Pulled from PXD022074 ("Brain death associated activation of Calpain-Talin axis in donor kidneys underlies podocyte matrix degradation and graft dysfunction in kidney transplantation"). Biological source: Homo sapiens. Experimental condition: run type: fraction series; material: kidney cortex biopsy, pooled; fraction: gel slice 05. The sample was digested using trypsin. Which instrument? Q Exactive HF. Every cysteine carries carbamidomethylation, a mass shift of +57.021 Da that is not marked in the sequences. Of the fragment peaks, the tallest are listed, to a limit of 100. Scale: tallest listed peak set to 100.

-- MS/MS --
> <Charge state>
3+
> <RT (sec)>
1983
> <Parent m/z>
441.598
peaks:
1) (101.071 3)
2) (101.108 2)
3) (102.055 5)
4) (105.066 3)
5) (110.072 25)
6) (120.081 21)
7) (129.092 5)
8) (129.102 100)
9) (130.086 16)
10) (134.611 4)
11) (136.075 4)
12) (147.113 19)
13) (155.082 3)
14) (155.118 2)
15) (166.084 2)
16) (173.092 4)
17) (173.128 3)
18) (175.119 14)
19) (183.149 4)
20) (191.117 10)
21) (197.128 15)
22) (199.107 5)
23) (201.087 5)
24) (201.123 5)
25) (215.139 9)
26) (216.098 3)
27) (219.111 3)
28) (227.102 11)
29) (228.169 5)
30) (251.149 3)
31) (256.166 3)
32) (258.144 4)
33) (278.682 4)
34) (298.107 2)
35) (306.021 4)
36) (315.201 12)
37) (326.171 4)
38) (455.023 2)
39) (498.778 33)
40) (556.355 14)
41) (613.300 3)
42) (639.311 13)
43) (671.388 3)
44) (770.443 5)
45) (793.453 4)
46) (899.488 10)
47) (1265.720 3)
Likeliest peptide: VKVPEVDVRGPK
Probability correct: 99%
Could also be: nothing close
Modifications: none; Chemical formula: C59H103N17O17; Calculated mass: 1321.7718 Da; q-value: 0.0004; Protein match: Neuroblast differentiation-associated protein AHNAK (AHNAK, Q09666); Taxon: Homo sapiens; Observed mass: 1321.772 Da
Ion assignments: y1-H2O = 129.102, y9++ = 498.778, y1 = 147.113, y1-NH3 = 130.086, y5 = 556.355, y8 = 899.488, b2 = 228.169, y7 = 770.443, imm E = 102.055, y5++ = 278.682, internal VPE = 326.171, y6 = 671.388, imm K = 101.108, b3-H2O++ = 155.118